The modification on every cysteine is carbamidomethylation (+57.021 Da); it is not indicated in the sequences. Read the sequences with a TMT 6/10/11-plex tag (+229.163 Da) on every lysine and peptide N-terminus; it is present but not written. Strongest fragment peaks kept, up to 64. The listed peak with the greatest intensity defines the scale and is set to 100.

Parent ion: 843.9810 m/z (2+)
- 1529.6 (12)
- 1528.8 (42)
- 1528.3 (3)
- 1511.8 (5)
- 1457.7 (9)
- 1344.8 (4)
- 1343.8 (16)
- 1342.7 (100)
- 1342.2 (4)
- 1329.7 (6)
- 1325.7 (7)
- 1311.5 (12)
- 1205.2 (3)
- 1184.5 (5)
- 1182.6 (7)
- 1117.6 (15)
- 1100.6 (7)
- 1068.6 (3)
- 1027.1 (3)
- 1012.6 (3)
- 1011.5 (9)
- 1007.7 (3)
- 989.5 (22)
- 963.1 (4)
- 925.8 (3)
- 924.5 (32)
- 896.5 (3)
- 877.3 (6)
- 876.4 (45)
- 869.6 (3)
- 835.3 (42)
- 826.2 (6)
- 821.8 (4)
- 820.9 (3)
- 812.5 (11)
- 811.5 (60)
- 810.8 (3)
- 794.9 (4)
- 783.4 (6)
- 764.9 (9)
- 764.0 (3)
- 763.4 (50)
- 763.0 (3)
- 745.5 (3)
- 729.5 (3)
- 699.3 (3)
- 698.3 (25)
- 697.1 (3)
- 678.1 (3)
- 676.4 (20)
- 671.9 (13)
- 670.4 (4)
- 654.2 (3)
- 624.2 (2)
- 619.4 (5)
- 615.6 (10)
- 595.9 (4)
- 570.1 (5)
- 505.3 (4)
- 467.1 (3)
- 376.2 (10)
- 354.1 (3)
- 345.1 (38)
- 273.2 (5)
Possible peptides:
1. DPQQIISGNEK (prob. 99%)
PTMs: only the fixed ones
Precursor error: +7.1 ppm
Intensity explained: 76%
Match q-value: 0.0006
Precursor neutral mass: 1685.947 Da
Stretches of unproven order: P2-Q3
Matched peaks: b(1) at 345.1, y(1) at 376.2, y(2) at 505.3, y(3) at 619.4, a(4) at 670.4, y(10) 2+ at 671.9, y(4) at 676.4, b(4) at 698.3, b(4) isotope at 699.3, y(5)-H2O at 745.5, y(5) at 763.4, a(5) at 783.4, b(5) at 811.5, b(5) isotope at 812.5, precursor-H2O 2+ at 835.3, y(6) at 876.4, y(6) isotope at 877.3, a(6) at 896.5, b(6) at 924.5, y(7) at 989.5, b(7) at 1011.5, b(7) isotope at 1012.6, b(8) at 1068.6, y(8)-NH3 at 1100.6, y(8) at 1117.6, b(9) at 1182.6, b(10) at 1311.5, y(10)-NH3 at 1325.7, y(10) at 1342.7, y(10) isotope at 1343.8

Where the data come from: Species of origin: Escherichia coli. Experimental condition: strain: DH5-alpha; material: cell lysate digest; medium: LB broth. enzyme=trypsin. Acquired on Orbitrap Fusion with CID. Expect fragment mass errors of up to 0.5 m/z.